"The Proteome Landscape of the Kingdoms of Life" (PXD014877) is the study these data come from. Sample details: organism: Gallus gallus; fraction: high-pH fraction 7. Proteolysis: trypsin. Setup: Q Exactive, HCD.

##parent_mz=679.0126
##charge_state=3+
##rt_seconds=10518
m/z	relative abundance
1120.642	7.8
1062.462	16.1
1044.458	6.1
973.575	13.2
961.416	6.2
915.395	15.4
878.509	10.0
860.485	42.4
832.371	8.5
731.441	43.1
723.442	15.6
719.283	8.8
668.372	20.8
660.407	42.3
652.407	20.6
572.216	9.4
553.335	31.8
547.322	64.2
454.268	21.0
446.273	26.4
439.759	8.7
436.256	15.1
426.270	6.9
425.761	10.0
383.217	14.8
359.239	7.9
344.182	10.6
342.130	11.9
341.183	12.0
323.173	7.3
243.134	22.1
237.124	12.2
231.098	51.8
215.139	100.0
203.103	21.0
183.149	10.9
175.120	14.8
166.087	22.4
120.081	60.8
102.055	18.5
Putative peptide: TELPEDTEFLEAITSALR - confident
Formula: C89H143N21O33
Explained intensity: 69%
Bonds covered: 11 of 17
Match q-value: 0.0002
Order not shown by the fragments: T1-E2, P4-E8, A16-L17
Assignments: 215.139: IT internal; 547.322: y5; 120.081: immonium F; 231.098: b2; 731.441: y7; 860.485: y8; 660.407: y6; 446.273: y4; 243.134: EL internal; 203.103: a2; 102.055: immonium E; 1062.462: b9; 915.395: b8; 175.120: y1; 973.575: y9; 342.130: PED internal; 344.182: b3; 359.239: y3; 1120.642: y10; 1044.458: b9-H2O